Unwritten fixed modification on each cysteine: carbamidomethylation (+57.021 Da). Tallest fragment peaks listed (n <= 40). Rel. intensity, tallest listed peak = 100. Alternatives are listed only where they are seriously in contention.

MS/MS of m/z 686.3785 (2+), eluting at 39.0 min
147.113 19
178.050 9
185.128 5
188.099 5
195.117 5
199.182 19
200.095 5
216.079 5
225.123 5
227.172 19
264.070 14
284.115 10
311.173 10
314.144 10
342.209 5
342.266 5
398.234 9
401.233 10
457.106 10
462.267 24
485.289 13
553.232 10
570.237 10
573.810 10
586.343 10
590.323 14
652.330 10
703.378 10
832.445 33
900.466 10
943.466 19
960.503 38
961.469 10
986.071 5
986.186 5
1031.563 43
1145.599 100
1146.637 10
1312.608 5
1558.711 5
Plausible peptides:
1. ILNAQELQSEVK, probability 99%
Modifications: none
Theoretical neutral mass: 1370.7405 Da
Bonds covered: 8 of 11
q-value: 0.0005
Neutral mass: 1370.742 Da
Order not shown by the fragments: S9-V11
Identified fragments: 147.113 -> y1+, 462.267 -> y4+, 590.323 -> y5+, 703.378 -> y6+, 832.445 -> y7+, 960.503 -> y8+, 1031.563 -> y9+, 1145.599 -> y10+, 227.172 -> b2+, 943.466 -> y8-NH3+, 652.330 -> b6-NH3+, 199.182 -> a2+, 314.144 -> NAQ internal

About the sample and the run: Digested with trypsin.